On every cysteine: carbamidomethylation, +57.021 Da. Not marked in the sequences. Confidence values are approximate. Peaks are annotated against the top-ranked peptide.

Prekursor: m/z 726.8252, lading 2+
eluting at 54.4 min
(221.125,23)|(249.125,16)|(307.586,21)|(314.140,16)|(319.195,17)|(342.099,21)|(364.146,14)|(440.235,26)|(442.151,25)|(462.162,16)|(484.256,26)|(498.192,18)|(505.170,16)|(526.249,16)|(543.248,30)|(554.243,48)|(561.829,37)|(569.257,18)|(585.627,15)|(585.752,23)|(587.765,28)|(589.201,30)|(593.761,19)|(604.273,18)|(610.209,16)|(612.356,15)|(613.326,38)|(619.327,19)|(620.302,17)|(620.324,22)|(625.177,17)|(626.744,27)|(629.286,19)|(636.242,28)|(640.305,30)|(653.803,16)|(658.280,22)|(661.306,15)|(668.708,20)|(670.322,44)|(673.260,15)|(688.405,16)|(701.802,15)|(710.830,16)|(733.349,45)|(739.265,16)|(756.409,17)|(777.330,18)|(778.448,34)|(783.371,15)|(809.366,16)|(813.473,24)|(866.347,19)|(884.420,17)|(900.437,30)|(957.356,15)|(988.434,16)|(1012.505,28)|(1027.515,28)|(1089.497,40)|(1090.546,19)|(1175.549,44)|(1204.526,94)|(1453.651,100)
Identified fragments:
mz,ion
319.195,y3
613.326,y5
988.434,y8
1089.497,y9
1204.526,y10
249.125,b2
364.146,b3
593.761,y10-H2O^2
221.125,a2
Candidate sequences:
* TFDTSCQFFATK, probability 90%
Mods: only the fixed ones
Molecular formula: C65H93N15O21S
Intensity explained: 17%
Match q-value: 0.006
Neutral mass: 1451.636 Da
Residues whose order the peaks leave open: T1-F2, S5-Q7, A10-K12

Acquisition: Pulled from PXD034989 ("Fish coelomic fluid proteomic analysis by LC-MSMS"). Protease used: trypsin. Instrument used: timsTOF Pro.